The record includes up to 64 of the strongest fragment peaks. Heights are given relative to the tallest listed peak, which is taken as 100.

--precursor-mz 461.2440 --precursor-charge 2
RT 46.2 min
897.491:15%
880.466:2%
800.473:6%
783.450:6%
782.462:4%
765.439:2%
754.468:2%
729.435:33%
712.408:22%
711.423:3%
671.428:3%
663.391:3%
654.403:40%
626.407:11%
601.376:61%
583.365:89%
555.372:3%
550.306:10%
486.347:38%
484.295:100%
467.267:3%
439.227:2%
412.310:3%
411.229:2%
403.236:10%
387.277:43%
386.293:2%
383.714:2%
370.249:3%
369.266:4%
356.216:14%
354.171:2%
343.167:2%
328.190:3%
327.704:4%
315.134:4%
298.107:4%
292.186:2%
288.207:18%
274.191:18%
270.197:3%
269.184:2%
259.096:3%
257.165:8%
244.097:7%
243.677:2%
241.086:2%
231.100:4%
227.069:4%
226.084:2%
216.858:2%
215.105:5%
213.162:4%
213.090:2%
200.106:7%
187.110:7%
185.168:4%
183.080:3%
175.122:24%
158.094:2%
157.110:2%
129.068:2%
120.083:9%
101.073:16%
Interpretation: EELFN[Deamidated]LR
Posterior probability: 0.85
Could also be: none of these [0.15]
Modifications: deamidation on N5
Intensity explained: 13%
Neutral mass: 920.473 Da
Order not fixed by the main ion series: none
Annotated peaks: 175.122 -> y1, 288.207 -> y2, 403.236 -> y3, 550.306 -> y4, 663.391 -> y5, 259.096 -> b2, 157.110 -> y1-H2O, 158.094 -> y1-NH3, 270.197 -> y2-H2O, 241.086 -> b2-H2O, 354.171 -> b3-H2O, 231.100 -> a2, 120.083 -> imm. F

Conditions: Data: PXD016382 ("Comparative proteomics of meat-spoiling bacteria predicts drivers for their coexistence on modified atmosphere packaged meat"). Conditions of this sample: material: bacterial cells; medium: meat simulation medium; time: exponential growth phase. Protein cleavage by trypsin. Spectra were recorded on Q Exactive HF-X using HCD fragmentation.